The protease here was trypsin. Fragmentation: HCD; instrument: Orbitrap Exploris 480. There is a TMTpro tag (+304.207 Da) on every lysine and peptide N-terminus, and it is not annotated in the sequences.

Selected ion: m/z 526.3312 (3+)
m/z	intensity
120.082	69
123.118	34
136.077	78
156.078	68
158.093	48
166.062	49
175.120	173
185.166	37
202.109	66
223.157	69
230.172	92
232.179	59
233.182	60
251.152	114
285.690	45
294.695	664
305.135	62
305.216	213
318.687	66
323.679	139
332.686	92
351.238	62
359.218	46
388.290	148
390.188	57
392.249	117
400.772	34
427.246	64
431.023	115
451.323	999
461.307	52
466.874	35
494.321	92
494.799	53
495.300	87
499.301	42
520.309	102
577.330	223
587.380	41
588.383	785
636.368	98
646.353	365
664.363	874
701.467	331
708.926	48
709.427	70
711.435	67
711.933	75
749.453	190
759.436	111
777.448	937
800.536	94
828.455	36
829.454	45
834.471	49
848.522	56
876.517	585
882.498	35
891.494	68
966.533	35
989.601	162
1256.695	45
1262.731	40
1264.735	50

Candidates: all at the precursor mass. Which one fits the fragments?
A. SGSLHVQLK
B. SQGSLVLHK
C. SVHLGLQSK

B, SQGSLVLHK.

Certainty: 0.99
Peak identities:
223.157: int. LH-CO
251.152: int. LH
294.695: y2++
305.216: tag ion
351.238: y3++
392.249: b1
400.772: y4++
451.323: y1
520.309: b2
577.330: b3
588.383: y2
636.368: a4
646.353: b4-H2O
664.363: b4
701.467: y3
749.453: a5
759.436: b5-H2O
777.448: b5
800.536: y4
848.522: a6
876.517: b6
989.601: b7